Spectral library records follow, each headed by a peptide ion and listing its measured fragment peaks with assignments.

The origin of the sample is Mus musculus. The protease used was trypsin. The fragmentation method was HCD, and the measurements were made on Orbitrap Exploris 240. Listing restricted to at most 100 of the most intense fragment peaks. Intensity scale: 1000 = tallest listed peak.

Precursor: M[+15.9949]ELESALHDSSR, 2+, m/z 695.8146
* (655.777 1000)
* (1001.468 785) y9
* (872.418 738) y8
* (277.086 490) b2
* (1114.549 484) y10
* (390.169 468) b3
* (663.816 461) parent-64^2
* (601.269 441) y5
* (225.689 423)
* (714.352 343) y6
* (349.183 286) y3
* (557.777 269) y10^2
* (464.209 240) y4
* (785.387 236) y7
* (249.090 227) a2
* (259.076 166) b2-18
* (819.402 166)
* (655.313 153)
* (523.765 132)
* (686.811 130) parent-18^2
* (326.173 129) b3-64
* (185.092 124)
* (436.715 124) y8^2
* (213.087 121) b2-64
* (265.032 119)
* (175.119 113) y1
* (682.340 107)
* (687.304 103) parent-17^2
* (331.197 98)
* (1243.582 97) y11
* (647.274 96)
* (649.804 95)
* (589.304 90)
* (455.214 83) b8-18^2
* (650.294 80)
* (215.141 79)
* (633.301 78)
* (654.805 78)
* (590.319 78)
* (492.250 76)
* (501.235 74) y9^2
* (983.470 74)
* (627.298 71)
* (1046.505 70)
* (147.113 69)
* (646.773 69)
* (623.315 63)
* (947.452 60)
* (238.694 56)
* (243.137 56)
* (162.941 49)
Match confidence: 99%

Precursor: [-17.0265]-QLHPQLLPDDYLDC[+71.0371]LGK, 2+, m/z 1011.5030
* (1209.545 1000) y10
* (362.182 887) b3
* (813.461 851) b7
* (700.377 586) b6
* (1660.834 407) y14
* (204.134 340) y2
* (587.293 338) b5
* (491.264 299) y4
* (1322.628 293) y11
* (339.203 263) int. PQL
* (334.187 249) a3
* (1531.740 232) b13
* (882.437 191) y7
* (1662.806 189)
* (606.289 184) y5
* (226.119 173) int. PQ
* (452.287 164) int. PQLL
* (1140.571 164) b10
* (317.219 163) y3
* (672.380 160) a6
* (1303.628 159) b11
* (1435.730 140)
* (830.915 118) y14^2
* (997.467 107) y8
* (785.473 98)
* (719.287 87) int. PDDYLD
* (1705.816 83)
* (1416.726 79) b12
* (1003.482 71)
* (186.124 66) y2-18
* (456.321 66)
* (424.290 64)
* (1600.756 60)
* (1706.799 60)
* (1818.858 60) b15
* (371.227 60)
* (890.439 59) y15-18^2
* (1170.558 55)
* (1002.997 54) parent-17^2
* (559.297 53) a5
* (1025.539 52) b9
* (1546.757 46) y13-17
* (1563.772 45) y13
* (476.261 45) int. LHPQ
* (298.140 44)
* (175.118 44)
* (1006.427 43)
* (899.440 43) y15^2
* (459.235 41) b4
* (213.160 41)
* (328.114 40) int. PDD
* (1002.499 39) parent-18^2
* (244.165 39)
* (893.323 38)
* (899.956 38)
* (403.165 37) int. LDC[+71.0371]
* (169.096 36)
* (1426.752 34)
* (1643.800 34) y14-17
* (1876.881 34)
* (905.794 32)
* (1112.496 31) y9
* (362.241 31)
* (235.118 30) int. HP
* (1434.726 30)
* (185.165 30)
* (604.254 29)
* (702.379 29)
* (1875.924 28)
* (901.389 28)
* (290.080 28) int. DC[+71.0371]
* (813.264 28)
* (1399.683 28) b12-17
* (1713.819 27)
* (215.139 27)
* (1192.546 27)
* (652.316 27) b11^2
* (905.451 26)
* (345.161 26) int. C[+71.0371]LG
* (950.504 26)
* (260.143 26)
* (1056.527 25)
* (717.348 25)
* (1191.520 25)
* (1893.902 25)
* (1602.776 25)
* (300.119 25)
* (201.123 25)
* (575.299 25)
* (159.092 24)
* (783.422 24)
* (491.182 24)
* (311.207 24)
* (1625.800 24)
* (664.348 24)
* (571.288 24)
* (981.443 23)
* (173.128 23)
* (204.110 23)
* (1459.723 23)
Match confidence: 99%